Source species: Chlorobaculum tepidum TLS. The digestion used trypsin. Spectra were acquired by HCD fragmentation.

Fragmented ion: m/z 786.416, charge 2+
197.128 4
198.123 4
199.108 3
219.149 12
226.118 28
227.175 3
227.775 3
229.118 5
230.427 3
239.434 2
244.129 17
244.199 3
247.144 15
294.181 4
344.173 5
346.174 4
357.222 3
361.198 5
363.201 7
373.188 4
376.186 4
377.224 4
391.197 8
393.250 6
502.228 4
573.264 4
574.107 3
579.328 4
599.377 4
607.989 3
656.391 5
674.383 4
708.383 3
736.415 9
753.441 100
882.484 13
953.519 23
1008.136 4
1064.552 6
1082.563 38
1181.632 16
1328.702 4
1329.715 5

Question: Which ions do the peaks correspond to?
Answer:
mz,ion
361.20,y2 +WR
656.39,y5 +PVV
753.44,y6 +P
882.48,y7 +E
953.52,y8 +A
1082.56,y9 +E
1181.63,y10 +V
1328.70,y11 +F
244.13,b3 +GSV
391.20,b4 +F
344.17,y2-NH3
736.42,y6-NH3
1064.55,y9-H2O
226.12,b3-H2O
373.19,b4-H2O
363.20,a4
197.13,int. PV
219.15,int. VF-CO
229.12,int. VE
247.14,int. VF
294.18,int. PPV
376.19,int. FVE
393.25,int. PPVV
579.33,int. PPVVW
1329.72,y11 isotope

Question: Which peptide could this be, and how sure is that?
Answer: GSVFVEAEPPVVWR
How sure: secure

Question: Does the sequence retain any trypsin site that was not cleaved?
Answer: Zero.

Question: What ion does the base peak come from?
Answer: What appears at m/z 753.441 is y6, namely the last 6 residues (PPVVWR), charge 1+.

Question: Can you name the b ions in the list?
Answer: b3 and b4.

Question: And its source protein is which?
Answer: Coenzyme Q-binding protein COQ10 START domain-containing protein (CT0537, Q8KEZ5), residues 114 to 127.